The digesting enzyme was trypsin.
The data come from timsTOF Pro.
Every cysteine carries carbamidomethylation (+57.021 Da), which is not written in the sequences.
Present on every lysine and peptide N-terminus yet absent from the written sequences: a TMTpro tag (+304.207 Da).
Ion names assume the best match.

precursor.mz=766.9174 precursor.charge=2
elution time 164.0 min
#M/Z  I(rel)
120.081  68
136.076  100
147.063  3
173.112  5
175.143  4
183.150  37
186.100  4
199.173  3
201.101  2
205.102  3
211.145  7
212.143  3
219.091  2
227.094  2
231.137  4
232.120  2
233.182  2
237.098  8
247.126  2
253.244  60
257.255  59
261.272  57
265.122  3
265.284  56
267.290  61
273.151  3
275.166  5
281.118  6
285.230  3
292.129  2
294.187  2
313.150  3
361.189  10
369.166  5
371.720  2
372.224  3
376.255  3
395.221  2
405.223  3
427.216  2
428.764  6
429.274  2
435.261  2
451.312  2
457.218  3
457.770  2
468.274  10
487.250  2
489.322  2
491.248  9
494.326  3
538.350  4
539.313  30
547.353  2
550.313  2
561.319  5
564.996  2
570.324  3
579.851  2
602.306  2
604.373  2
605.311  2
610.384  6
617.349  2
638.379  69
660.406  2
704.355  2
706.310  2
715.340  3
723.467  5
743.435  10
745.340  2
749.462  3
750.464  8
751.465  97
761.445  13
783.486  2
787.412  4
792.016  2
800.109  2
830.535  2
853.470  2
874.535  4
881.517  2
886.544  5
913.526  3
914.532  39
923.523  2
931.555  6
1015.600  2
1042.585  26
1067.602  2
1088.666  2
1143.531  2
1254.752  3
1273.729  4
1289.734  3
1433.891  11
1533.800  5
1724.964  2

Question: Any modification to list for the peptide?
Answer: Modifications to report: none.

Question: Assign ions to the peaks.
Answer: 491.248: y4 | 468.274: b1 +Y | 539.313: b2 +A | 638.379: b3 +V | 751.465: b4 +L | 914.532: b5 +Y | 1042.585: b6 +Q | 610.384: a3 | 723.467: a4 | 183.150: internal PL-CO | 211.145: internal PL | 292.129: internal YQ | 120.081: immonium F | 136.076: immonium Y

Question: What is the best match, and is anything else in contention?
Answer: YAVLYQPLFD
Match probability: 99%
Lower-ranked matches: -

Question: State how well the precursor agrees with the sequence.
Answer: -2.9 ppm, based on a calculated m/z of 766.9196.

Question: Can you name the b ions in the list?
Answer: b1, b2, b3, b4, b5 and b6.

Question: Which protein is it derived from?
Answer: Nucleosome assembly protein 1-like 1 isoform 1 (H671_1g2981, A0A061IHW7), residues 147 to 156; it is shared, with other genes numbering 6.